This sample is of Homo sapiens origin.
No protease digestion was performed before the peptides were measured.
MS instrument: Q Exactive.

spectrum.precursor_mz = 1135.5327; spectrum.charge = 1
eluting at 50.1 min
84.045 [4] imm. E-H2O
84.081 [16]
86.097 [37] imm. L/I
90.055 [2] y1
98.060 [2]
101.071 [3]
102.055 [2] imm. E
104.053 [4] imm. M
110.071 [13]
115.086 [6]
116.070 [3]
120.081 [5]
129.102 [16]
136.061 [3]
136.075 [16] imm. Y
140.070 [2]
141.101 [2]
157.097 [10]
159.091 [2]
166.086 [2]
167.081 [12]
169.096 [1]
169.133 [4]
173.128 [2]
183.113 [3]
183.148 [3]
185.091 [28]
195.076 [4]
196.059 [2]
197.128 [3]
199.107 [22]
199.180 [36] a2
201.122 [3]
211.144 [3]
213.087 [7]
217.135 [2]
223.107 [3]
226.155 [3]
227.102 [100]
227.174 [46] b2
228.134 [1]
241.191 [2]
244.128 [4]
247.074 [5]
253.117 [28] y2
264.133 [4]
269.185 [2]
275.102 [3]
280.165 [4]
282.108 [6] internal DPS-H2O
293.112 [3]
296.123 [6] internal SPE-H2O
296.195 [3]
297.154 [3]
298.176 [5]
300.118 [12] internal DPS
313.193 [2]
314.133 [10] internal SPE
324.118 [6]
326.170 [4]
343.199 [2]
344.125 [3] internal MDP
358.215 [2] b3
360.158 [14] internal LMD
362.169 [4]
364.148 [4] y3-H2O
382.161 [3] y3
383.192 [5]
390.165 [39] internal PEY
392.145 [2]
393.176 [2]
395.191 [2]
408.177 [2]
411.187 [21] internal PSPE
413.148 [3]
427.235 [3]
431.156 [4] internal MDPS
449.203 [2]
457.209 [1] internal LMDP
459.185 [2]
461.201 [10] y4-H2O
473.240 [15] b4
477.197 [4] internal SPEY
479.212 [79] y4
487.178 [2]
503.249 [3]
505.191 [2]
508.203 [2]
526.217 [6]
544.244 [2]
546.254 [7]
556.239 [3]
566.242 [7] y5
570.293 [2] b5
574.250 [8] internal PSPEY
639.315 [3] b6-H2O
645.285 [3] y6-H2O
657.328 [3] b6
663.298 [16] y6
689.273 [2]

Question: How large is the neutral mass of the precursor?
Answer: Subtract 1.00728 from the m/z and multiply the result by 1: 1134.525 Da.

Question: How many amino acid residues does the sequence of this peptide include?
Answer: The peptide has 10 residues.

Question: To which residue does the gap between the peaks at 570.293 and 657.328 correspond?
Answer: The spacing of 87.035 matches serine (S), whose residue mass is 87.032.

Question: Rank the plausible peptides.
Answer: ILMDPSPEYA
P(correct): 99%

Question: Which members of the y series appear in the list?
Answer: y1, y2, y3, y4, y5 and y6.

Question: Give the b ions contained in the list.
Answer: b2, b3, b4, b5 and b6.

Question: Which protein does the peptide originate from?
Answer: DNA (cytosine-5)-methyltransferase 1 (DNMT1, P26358), residues 487 to 496.